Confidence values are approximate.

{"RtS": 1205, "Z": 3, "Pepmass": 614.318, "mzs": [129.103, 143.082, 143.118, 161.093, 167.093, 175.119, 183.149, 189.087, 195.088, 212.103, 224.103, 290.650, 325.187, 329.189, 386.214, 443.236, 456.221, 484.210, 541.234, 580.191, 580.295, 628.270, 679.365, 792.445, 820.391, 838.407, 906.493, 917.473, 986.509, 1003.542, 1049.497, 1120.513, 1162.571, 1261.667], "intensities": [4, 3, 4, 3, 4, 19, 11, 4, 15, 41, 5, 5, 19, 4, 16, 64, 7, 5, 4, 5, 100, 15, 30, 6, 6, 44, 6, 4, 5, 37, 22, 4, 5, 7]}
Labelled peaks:
y1 +R: 175.12
y3 +PG: 329.19
y4 +G: 386.21
y5 +G: 443.24
y6 +H: 580.30
y6^2: 290.65
y7 +V: 679.37
y8 +L: 792.45
y9 +N: 906.49
y10 +P: 1003.54
b2 +TS: 189.09
b5 +TGH: 484.21
b6 +G: 541.23
b7 +S: 628.27
b9 +PL: 838.41
b11 +PN: 1049.50
b12 +L: 1162.57
b13 +V: 1261.67
y10-NH3: 986.51
b9-H2O: 820.39
a2: 161.09
a5: 456.22
internal-GH-CO: 167.09
internal-GH: 195.09
internal-PN: 212.10
internal-LPN: 325.19
Top candidate: TSTGHGSPLPNLVHGGPGR, probability 99%
Molecular formula: C78H125N27O25
Cleavages seen: 13 of 18
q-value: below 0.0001
Neutral mass: 1839.932 Da
Stretches of unproven order: T1-S2, T3-H5, P8-L9, P17-G18

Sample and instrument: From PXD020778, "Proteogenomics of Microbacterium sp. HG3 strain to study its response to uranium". Organism(s): Microbacterium sp. Experimental condition: strain: HG3. The protease used was trypsin. MS/MS acquired on Q Exactive HF.